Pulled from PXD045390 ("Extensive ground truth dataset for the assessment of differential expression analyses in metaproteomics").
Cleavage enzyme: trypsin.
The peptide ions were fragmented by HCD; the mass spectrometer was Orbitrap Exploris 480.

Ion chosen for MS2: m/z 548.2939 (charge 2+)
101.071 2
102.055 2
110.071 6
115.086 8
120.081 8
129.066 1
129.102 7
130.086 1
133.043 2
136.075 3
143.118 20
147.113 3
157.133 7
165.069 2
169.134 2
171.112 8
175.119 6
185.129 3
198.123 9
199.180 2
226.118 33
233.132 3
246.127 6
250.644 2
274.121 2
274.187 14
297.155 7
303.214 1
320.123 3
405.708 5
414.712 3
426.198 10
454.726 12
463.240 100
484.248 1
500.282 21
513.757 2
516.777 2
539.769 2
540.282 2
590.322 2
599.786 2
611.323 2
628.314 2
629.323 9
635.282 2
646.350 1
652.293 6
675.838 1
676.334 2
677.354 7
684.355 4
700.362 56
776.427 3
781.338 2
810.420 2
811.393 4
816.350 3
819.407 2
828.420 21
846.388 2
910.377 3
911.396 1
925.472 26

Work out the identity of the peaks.
- 175.12: y_1
- 274.19: y_2
- 500.28: y_4
- 629.32: y_5
- 700.36: y_6
- 828.42: y_7
- 414.71: y_7^2
- 925.47: y_8
- 463.24: y_8^2
- 171.11: b_2
- 811.39: y_7-NH3
- 405.71: y_7-H2O^2
- 454.73: y_8-NH3^2
- 676.33: b_7-NH3
- 143.12: a_2
- 198.12: internal PQ-CO
- 226.12: internal PQ
- 297.16: internal PQA
- 426.20: internal PQAE
- 652.29: internal PQAEPE
- 101.07: Imm-Q
- 102.06: Imm-E

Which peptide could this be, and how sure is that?
AVPQAEPEVR (confidence 99%)

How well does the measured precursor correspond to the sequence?
By calculation the m/z is 548.2933, which means an error of +1.1 ppm.

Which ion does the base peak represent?
The signal at m/z 463.240 is annotated y_8^2: the last 8 residues (PQAEPEVR), charge 2+.

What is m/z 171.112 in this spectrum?
m/z 171.112 = b_2; the first 2 residues (AV), charge 1+.